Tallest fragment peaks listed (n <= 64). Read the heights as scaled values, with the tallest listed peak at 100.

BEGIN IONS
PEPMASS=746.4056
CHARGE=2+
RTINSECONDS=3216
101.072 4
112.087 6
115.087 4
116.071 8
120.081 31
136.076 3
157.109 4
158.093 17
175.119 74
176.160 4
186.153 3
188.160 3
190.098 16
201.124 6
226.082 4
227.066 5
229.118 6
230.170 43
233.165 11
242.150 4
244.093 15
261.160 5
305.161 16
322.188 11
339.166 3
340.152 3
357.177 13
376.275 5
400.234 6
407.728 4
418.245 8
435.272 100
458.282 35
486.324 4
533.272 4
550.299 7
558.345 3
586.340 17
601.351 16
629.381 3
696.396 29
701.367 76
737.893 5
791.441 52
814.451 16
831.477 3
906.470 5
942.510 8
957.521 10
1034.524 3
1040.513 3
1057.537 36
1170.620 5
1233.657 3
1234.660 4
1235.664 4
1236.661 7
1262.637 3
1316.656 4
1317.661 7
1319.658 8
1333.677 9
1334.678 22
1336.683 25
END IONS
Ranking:
- (tmt)-K(succ)QDLQDLFR (90%)
PTMs: a TMT 6/10/11-plex tag on the N-terminus and succinylation on K1
Elemental formula: C63[13C]4H107N16[15N]O21
Calculated mass: 1490.7932 Da
Error: +2.3 ppm
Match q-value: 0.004
Taxon: Mus musculus
Measured neutral mass: 1490.797 Da
Residues whose order the peaks leave open: none
What each peak is: 101.072: imm Q; 112.087: imm R-NH3; 120.081: imm F; 157.109: y1-H2O; 158.093: y1-NH3; 175.119: y1; 201.124: internal DL-CO; 229.118: internal DL; 230.170: intact tag; 233.165: internal LF-CO; 242.150: internal LQ; 244.093: internal QD; 261.160: internal LF; 305.161: y2-NH3; 322.188: y2; 357.177: internal QDL; 407.728: b4^2; 418.245: y3-NH3; 435.272: y3; 458.282: b1; 533.272: y4-NH3; 550.299: y4; 558.345: a2; 586.340: b2; 701.367: b3; 737.893: p-NH3^2; 791.441: y6; 814.451: b4; 906.470: y7; 942.510: b5; 1034.524: y8; 1040.513: b6-NH3; 1057.537: b6; 1170.620: b7

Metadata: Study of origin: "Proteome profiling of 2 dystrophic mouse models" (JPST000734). Sample source (organism): Mus musculus. Experimental condition: strain: C57BL/6 background; material: tibialis anterior muscle; health: mixed: healthy and Duchenne muscular dystrophy models; multiplexed genotypes: wild type, mdx, mdx52 (3 mice each); fraction: IEF fraction 17. The proteins were cleaved with trypsin. MS/MS on Q Exactive, fragmentation by HCD.